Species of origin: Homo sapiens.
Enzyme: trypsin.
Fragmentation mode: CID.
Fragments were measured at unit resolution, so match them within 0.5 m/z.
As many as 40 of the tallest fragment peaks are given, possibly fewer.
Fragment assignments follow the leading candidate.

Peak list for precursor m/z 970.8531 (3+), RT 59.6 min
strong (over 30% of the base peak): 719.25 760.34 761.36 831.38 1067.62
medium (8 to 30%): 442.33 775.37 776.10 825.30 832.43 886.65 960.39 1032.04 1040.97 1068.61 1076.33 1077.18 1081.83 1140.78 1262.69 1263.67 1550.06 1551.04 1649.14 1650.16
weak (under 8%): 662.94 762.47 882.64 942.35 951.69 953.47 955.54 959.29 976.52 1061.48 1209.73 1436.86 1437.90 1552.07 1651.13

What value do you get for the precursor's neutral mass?
2909.537 Da, i.e. (m/z − 1.00728) × 3.

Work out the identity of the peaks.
{"760.34": "y5", "831.38": "y6 +A", "960.39": "y7 +E", "1061.48": "y8 +T", "1262.69": "y10 +SN", "442.33": "b2 +[+229.1629]-VI", "882.64": "b6", "953.47": "b7 +A", "1081.83": "b8 +Q", "1209.73": "b9 +Q", "1436.86": "b11 +NL", "719.25": "b11(2+)", "1550.06": "b12 +I", "775.37": "b12(2+)", "1649.14": "b13 +V", "825.30": "b13(2+)", "976.52": "b16(2+) +SNT", "1040.97": "b17(2+) +E", "1076.33": "b18(2+) +A", "1032.04": "b17-18(2+) or b17-17(2+)", "761.36": "y5 13C", "832.43": "y6 13C", "1263.67": "y10 13C", "1437.90": "b11 13C", "1551.04": "b12 13C"}

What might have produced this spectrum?
[+229.1629]-VIPDDLAQQNLIVSNTEAPGDDK[+229.1629] (0.99)